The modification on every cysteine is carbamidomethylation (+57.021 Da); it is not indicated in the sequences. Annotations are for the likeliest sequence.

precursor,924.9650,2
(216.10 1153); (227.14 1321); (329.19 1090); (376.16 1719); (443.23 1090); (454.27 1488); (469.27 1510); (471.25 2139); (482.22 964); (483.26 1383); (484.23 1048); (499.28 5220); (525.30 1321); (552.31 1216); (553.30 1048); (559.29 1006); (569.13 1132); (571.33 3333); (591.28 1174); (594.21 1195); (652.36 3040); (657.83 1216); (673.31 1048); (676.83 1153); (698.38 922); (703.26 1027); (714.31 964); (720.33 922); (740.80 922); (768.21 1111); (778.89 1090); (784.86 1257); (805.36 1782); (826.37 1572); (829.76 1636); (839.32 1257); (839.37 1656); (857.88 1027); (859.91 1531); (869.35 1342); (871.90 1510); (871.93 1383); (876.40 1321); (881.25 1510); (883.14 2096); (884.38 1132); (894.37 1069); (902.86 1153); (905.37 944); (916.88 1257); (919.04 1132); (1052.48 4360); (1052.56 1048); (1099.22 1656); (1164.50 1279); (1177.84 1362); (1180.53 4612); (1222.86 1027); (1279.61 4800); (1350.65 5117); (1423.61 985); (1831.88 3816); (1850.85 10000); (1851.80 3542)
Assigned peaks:
  499.28 b5
  552.31 y4
  553.30 b6-NH3
  652.36 b7-NH3
  1052.48 y8
  1180.53 y9
  1279.61 y10
  1350.65 y11
Plausible peptides:
1) VATNLAVQEPNCLTYR (confidence 90%)
Mods: only the fixed ones | Theoretical neutral mass: 1847.9200 Da | Precursor error: -2.5 ppm | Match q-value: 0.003 | Order not fixed by the main ion series: V1-L5, E9-C12, L13-R16

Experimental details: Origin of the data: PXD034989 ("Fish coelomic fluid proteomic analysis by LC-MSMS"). Protease for the digest: trypsin. Spectra from timsTOF Pro.